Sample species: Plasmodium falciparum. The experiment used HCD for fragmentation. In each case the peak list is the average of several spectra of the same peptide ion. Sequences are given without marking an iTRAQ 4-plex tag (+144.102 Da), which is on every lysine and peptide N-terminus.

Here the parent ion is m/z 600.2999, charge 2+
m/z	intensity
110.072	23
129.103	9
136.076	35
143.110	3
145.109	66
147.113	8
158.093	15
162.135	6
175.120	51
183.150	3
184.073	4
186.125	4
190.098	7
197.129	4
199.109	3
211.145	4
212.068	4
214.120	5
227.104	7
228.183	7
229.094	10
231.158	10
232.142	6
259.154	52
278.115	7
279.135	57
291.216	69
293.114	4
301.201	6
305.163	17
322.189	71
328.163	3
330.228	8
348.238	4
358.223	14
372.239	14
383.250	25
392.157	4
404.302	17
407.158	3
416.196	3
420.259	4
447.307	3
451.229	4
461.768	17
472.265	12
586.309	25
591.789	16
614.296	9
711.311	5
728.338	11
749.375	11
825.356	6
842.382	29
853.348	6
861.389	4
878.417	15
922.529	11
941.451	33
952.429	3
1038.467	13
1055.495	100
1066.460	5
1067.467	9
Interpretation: NVNNYEFR
Estimated confidence: 0.99
Share of listed intensity explained: 55%
What each peak is:
110.072	23	?
129.103	9	?
136.076	35	immonium Y
143.110	3	?
145.109	66	whole tag
147.113	8	?
158.093	15	y1-NH3
162.135	6	?
175.120	51	y1
183.150	3	?
184.073	4	?
186.125	4	internal VN-CO
190.098	7	?
197.129	4	?
199.109	3	?
211.145	4	?
212.068	4	?
214.120	5	internal VN
227.104	7	?
228.183	7	?
229.094	10	internal NN
231.158	10	a1
232.142	6	?
259.154	52	b1
278.115	7	internal NY
279.135	57	?
291.216	69	?
293.114	4	internal YE
301.201	6	?
305.163	17	y2-NH3
322.189	71	y2
328.163	3	internal VNN
330.228	8	a2
348.238	4	?
358.223	14	b2
372.239	14	?
383.250	25	?
392.157	4	internal NNY
404.302	17	?
407.158	3	internal NYE
416.196	3	?
420.259	4	?
447.307	3	?
451.229	4	y3
461.768	17	?
472.265	12	b3
586.309	25	b4
591.789	16	prec-NH3^2+
614.296	9	y4
711.311	5	y5-NH3
728.338	11	y5
749.375	11	b5
825.356	6	y6-NH3
842.382	29	y6
853.348	6	?
861.389	4	b6-NH3
878.417	15	b6
922.529	11	?
941.451	33	y7
952.429	3	?
1038.467	13	?
1055.495	100	?
1066.460	5	?
1067.467	9	?